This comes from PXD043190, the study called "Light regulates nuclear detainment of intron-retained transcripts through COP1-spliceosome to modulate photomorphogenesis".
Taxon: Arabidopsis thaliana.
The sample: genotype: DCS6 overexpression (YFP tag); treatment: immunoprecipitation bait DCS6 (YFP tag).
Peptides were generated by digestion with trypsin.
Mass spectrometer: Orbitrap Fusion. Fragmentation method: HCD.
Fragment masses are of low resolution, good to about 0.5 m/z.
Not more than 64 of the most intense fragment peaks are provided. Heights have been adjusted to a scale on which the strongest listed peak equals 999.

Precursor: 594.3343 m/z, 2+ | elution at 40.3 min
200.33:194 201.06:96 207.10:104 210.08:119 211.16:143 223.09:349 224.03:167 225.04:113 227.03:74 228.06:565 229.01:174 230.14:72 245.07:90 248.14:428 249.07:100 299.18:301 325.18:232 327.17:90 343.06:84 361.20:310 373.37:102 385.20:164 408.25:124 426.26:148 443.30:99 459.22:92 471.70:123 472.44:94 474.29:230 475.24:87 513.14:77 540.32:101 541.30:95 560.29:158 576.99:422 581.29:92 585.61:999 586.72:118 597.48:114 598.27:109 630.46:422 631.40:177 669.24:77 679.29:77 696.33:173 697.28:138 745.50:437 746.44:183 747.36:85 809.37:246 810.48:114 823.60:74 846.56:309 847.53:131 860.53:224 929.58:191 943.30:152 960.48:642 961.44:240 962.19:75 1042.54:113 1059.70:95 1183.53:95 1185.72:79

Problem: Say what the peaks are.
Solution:
y2: 248.14
y3: 361.20
y4: 474.29
y6: 630.46
y7: 745.50
y7^2: 373.37
y8: 846.56
y9: 960.48
y10: 1059.70
b2: 228.06
b4: 443.30
y10-NH3: 1042.54
b2-H2O: 210.08
b2-NH3: 211.16
b3-NH3: 325.18
b4-NH3: 426.26
b7-H2O: 696.33
b8-H2O: 809.37
prec-H2O^2: 585.61
y4 isotope: 475.24
y6 isotope: 631.40
y7 isotope: 746.44
b8-H2O isotope: 810.48
y8 isotope: 847.53
y9 isotope: 961.44

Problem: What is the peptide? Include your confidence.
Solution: QVNTDGVILTK (prob. 99%)

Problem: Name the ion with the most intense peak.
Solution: m/z 585.61 corresponds to prec-H2O^2, i.e. the whole peptide after loss of water.

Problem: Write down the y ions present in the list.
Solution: y2, y3, y4, y6, y7, y8, y9 and y10.

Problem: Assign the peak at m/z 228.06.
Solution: It is b2 at m/z 228.06: the first 2 residues (QV), charge 1+.

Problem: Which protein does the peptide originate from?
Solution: AAA+ ATPase domain-containing protein (AXX17_At1g44380, A0A178W6M4), residues 621 to 631 (not unique: other genes encoding it, 10).